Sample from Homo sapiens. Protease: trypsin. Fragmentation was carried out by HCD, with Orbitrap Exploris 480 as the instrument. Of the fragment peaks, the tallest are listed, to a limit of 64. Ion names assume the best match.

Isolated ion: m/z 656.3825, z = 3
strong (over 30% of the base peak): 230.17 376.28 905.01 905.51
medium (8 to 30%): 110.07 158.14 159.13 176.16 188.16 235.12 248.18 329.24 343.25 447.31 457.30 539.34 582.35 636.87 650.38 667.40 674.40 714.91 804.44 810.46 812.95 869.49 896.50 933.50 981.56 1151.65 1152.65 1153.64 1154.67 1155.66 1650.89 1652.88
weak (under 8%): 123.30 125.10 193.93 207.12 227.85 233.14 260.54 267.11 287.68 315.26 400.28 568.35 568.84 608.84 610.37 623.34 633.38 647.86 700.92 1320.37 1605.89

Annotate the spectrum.
immonium H 110.07; intact tag 230.17; a1 315.26; b1 343.25; y1 376.28; b2 457.30; y2 539.34; b6++ 582.35; y6-H2O++ 636.87; precursor-H2O+++ 650.38; y3 667.40; y7++ 674.40; b8++ 714.91; y9-NH3++ 804.44; y9++ 812.95; y5 933.50

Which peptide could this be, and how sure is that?
[+229.1629]-LNYGK[+229.1629]EHQYK[+229.1629] (99%)

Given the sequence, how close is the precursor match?
We calculate m/z 656.3821, so the error is +0.6 ppm.

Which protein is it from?
Calsyntenin-1 (CLSTN1, O94985), residues 225 to 234.

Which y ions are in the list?
y1, y2, y3, y5, y7 and y9.

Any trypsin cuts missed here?
1 in total, after K5.